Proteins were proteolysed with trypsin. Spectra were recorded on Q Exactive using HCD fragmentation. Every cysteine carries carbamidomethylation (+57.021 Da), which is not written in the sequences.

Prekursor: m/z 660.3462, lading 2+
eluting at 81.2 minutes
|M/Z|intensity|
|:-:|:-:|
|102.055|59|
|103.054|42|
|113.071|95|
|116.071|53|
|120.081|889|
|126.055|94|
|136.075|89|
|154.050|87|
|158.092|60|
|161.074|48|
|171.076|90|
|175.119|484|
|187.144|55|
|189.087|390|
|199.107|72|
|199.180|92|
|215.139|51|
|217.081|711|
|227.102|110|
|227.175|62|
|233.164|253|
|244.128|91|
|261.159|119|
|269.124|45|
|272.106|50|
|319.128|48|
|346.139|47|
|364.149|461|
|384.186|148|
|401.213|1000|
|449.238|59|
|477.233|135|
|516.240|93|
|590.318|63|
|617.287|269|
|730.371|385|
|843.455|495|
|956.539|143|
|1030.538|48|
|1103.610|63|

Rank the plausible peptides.
SEFILLTDPER
Certainty: 99%

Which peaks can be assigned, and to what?
102.055 immonium E; 120.081 immonium F; 158.092 y1-17; 175.119 y1; 187.144 int. LT-28; 189.087 a2; 199.107 int. PE-28; 199.180 int. IL-28; 215.139 int. LT; 217.081 b2; 227.102 int. PE; 227.175 int. IL; 233.164 int. FI-28; 261.159 int. FI; 346.139 b3-18; 364.149 b3; 384.186 y3-17; 401.213 y3; 449.238 a4; 477.233 b4; 516.240 y4; 590.318 b5; 617.287 y5; 730.371 y6; 843.455 y7; 956.539 y8; 1103.610 y9

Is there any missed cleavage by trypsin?
Count: 0.